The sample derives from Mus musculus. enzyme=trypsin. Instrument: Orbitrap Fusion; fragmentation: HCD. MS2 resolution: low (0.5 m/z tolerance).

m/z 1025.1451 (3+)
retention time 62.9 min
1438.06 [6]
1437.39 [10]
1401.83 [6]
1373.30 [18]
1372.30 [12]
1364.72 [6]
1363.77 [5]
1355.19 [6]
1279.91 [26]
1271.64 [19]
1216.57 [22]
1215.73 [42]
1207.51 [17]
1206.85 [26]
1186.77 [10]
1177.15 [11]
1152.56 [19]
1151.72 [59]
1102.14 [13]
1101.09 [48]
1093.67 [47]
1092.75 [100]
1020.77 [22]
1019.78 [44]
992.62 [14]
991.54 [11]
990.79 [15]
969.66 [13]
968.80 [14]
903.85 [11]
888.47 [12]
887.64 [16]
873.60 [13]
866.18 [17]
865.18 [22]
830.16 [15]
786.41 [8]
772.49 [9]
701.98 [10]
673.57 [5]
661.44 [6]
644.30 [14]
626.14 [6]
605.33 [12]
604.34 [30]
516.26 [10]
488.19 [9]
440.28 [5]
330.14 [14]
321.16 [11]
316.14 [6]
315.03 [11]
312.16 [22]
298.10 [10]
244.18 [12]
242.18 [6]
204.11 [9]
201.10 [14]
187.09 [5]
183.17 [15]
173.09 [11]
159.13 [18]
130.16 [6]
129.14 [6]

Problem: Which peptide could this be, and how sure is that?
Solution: VTEWQQTYTYDSGIHSGVNTCVPSVSSK - high

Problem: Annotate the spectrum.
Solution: 321.16 y3 | 604.34 y6 | 1401.83 y14 | 786.41 y16^2 | 830.16 y17^2 | 887.64 y18^2 | 1019.78 y20^2 | 1101.09 y21^2 | 1151.72 y22^2 | 1215.73 y23^2 | 1279.91 y24^2 | 1437.39 y26^2 | 201.10 b2 | 330.14 b3 | 516.26 b4 | 644.30 b5 | 772.49 b6 | 873.60 b7 | 129.14 y1-18 | 1363.77 y25-18^2 | 183.17 b2-18 | 312.16 b3-18 | 626.14 b5-18 | 1177.15 b21-18^2 | 173.09 a2 | 488.19 a4 | 159.13 imm W | 605.33 y6 isotope

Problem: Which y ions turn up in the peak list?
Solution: y3, y6, y14, y16, y17, y18, y20, y21, y22, y23, y24 and y26.

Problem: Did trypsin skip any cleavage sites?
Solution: The peptide contains none.

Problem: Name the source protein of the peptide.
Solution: Junction plakoglobin (Jup, Q02257), residues 13 to 40.

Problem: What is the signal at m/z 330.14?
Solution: Ion: b3. m/z: 330.14. Corresponds to the first 3 residues (VTE), charge 1+.